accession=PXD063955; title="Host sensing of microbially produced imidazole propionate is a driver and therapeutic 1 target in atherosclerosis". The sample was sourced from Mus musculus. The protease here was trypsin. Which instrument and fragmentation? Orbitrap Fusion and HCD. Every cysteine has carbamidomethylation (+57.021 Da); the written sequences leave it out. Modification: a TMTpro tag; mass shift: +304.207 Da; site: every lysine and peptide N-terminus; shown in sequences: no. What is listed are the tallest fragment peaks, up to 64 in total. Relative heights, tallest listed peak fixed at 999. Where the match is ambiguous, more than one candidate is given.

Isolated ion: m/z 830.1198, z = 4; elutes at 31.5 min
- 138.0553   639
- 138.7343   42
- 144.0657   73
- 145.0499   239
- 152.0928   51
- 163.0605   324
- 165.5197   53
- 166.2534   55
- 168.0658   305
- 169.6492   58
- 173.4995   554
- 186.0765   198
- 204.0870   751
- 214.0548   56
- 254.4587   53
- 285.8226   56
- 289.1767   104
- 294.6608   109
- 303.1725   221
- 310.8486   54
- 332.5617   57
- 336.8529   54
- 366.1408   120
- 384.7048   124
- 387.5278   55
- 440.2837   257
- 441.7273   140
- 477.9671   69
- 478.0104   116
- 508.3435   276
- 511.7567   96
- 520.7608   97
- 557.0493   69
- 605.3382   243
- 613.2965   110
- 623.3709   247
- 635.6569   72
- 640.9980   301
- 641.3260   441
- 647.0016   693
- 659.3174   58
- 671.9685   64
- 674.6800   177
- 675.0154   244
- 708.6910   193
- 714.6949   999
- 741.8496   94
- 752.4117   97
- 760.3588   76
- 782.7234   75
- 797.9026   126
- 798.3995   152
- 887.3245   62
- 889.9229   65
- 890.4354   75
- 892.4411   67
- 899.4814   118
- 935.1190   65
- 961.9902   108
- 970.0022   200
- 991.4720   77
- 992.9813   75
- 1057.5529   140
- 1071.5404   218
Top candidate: YHYN[+1378.4757]GTFEDGK
Estimated confidence: 90%
Molecular formula: C128[13C]14H215N19[15N]4O66 | Monoisotopic mass: 3316.4526 Da | Mass error: -0.7 ppm | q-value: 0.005 | Protein: Peptidyl-prolyl cis-trans isomerase FKBP10 (Fkbp10, Q61576) | Protein's organism: Mus musculus | Residues whose order the peaks leave open: Y1-H2, G5-T6, G10-K11
Peak assignments: 508.3435 = y2; 623.3709 = y3; 752.4117 = y4; 899.4814 = y5; 1057.5529 = y7; 605.3382 = b2; 303.1725 = b2++; 384.7048 = b3++; 441.7273 = b4++; 520.7608 = b6++; 659.3174 = y9-NH3++; 511.7567 = b6-H2O++; 440.2837 = a1; 138.0553 = ox HexNAc fragment; 144.0657 = ox HexNAc fragment; 168.0658 = ox HexNAc-2H2O; 186.0765 = ox HexNAc-H2O; 204.0870 = ox HexNAc; 366.1408 = ox HexHexNAc; 647.0016 = Y0+++; 714.6949 = Y1+++; 970.0022 = Y0++; 1071.5404 = Y1++